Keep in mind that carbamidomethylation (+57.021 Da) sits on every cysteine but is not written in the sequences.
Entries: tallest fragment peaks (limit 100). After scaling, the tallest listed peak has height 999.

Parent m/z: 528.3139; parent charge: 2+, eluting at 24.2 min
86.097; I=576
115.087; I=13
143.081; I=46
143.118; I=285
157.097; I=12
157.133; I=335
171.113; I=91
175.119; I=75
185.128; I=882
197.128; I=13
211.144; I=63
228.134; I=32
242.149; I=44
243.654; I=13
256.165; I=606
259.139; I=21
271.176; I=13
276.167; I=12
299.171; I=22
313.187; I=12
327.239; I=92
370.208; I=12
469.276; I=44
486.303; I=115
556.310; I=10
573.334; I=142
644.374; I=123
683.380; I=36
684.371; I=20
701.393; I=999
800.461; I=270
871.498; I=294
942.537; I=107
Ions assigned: {"175.119": "y1 +R", "276.167": "y2 +T", "486.303": "y4 +PI", "573.334": "y5 +S", "644.374": "y6 +A", "701.393": "y7 +G", "800.461": "y8 +V", "871.498": "y9 +A", "942.537": "y10 +A", "185.128": "b2 +IA", "256.165": "b3 +A", "259.139": "y2-NH3", "469.276": "y4-NH3", "556.310": "y5-NH3", "683.380": "y7-H2O", "684.371": "y7-NH3", "157.133": "a2", "115.087": "int(AA-CO)", "143.081": "int(AA)", "143.118": "int(AV-CO)", "157.097": "int(VG)", "171.113": "int(AV)", "211.144": "int(PI)", "228.134": "int(AVG)", "242.149": "int(AAV)", "299.171": "int(AAVG)", "86.097": "immonium L/I"}
Call: IAAVGASPITR - 99%
Elemental formula: C46H82N14O14
Calculated monoisotopic mass: 1054.6135 Da
Mass error: -0.2 ppm
Share of listed intensity explained: 97%
From protein: Soluble lytic murein transglycosylase SdpA (sdpA, A0A0H3C7P1)
Residues: 366-376
Species: Caulobacter vibrioides
Termini: one end was not made by the enzyme
Stretches of unproven order: P8-I9

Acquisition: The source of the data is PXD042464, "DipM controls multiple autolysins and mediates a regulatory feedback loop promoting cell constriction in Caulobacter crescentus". The sample comes from Caulobacter vibrioides. Conditions of this sample: strain: NA1000 derivative; material: cells; extract: anti-FLAG co-immunoprecipitation after formaldehyde crosslinking. The proteins were cleaved with trypsin. Acquisition: HCD on Q Exactive Plus.